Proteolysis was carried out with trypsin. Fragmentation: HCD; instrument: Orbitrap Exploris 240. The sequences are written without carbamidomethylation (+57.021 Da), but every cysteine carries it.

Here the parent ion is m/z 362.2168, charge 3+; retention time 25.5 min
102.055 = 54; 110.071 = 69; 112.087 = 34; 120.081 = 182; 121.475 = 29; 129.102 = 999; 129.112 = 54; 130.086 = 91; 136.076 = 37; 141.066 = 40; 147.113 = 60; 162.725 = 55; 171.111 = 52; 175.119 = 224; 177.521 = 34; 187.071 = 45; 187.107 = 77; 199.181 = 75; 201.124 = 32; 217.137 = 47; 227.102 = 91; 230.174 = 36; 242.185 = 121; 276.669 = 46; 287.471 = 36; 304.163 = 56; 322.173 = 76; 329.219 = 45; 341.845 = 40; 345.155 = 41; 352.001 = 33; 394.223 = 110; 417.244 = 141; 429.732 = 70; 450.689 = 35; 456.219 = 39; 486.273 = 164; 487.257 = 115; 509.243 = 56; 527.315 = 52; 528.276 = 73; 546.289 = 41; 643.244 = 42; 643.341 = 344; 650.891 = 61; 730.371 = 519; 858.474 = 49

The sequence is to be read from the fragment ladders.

From precursor m/z 362.2168 and charge 3+, the neutral mass comes to 1083.629 Da.

Reading the y ions from the C-terminus, with water plus a proton (19.018) as the start:
y1 175.119: +156.101 = R
y2 304.163: +129.044 = maybe E
y3 417.244: +113.081 = L/I
y4 546.289: +129.045 = E
y5 643.341: +97.052 = P
y6 730.371: +87.030 = S
y7 858.474: +128.103 = K
From the final y ion to the whole peptide (MH+): 226.16 = maybe L/I + L/I

These singly charged ions give only part of the sequence: <gap 226.16>KSPEL<gap 129.044>R. Mass does not tell L from I, so L stands for either.

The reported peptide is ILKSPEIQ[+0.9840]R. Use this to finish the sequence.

The gap of 226.16 is IL, calculated 226.168.
The gap of 129.044 is Q[+0.9840], calculated 129.043.
Calculated mass 1083.629 Da; observed 1083.629 Da.

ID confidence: 99%
Ion assignments:
730.371 y6
643.341 y5
175.119 y1
486.273 y8^2
417.244 y3
322.173 y5^2
199.181 a2
528.276 y4-H2O
429.732 y7^2
304.163 y2
102.055 E immonium
129.112 R immonium
858.474 y7
329.219 int. LKS
546.289 y4
112.087 R-NH3 immonium